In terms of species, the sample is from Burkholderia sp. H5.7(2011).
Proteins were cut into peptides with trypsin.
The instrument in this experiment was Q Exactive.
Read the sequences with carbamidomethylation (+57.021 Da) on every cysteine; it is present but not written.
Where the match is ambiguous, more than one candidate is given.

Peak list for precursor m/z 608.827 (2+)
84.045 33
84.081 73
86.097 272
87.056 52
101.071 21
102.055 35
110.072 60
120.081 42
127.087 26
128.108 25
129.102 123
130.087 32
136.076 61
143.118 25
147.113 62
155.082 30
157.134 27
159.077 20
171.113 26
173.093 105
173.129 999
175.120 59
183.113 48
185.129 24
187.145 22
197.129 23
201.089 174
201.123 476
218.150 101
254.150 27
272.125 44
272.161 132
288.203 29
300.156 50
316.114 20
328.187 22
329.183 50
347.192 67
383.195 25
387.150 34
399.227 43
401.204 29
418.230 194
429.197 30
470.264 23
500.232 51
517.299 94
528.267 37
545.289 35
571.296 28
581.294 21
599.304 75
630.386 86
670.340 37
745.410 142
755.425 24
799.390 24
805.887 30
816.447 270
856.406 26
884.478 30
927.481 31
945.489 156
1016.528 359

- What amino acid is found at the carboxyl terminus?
  Lysine [K].

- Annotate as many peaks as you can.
  y1+ 147.11, y2+ 218.15, y3+ 347.19, y4+ 418.23, y5+ 517.30, y6+ 630.39, y7+ 745.41, y8+ 816.45, y9+ 945.49, y10+ 1016.53, b2+ 201.12, b3+ 272.16, b4+ 401.20, y1-H2O+ 129.10, y1-NH3+ 130.09, y3-H2O+ 329.18, y9-H2O+ 927.48, b2-H2O+ 183.11, b3-H2O+ 254.15, b4-H2O+ 383.20, a2+ 173.13, int(VA-CO) 143.12, int(LA-CO) 157.13, int(VA) 171.11, int(AE-CO) 173.09, int(LA) 185.13, int(AE) 201.09, int(AEA) 272.13, int(ADL) 300.16, int(EAD) 316.11, int(DLV) 328.19, int(AEAD) 387.15, int(ADLV) 399.23, int(EADL) 429.20, immonium E-H2O 84.05, immonium K-NH3 84.08, immonium L/I 86.10, immonium E 102.06

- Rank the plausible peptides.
  SLAEADLVAEAK
Conf.: 0.99
Not ruled out: n/a

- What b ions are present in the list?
  b2, b3 and b4.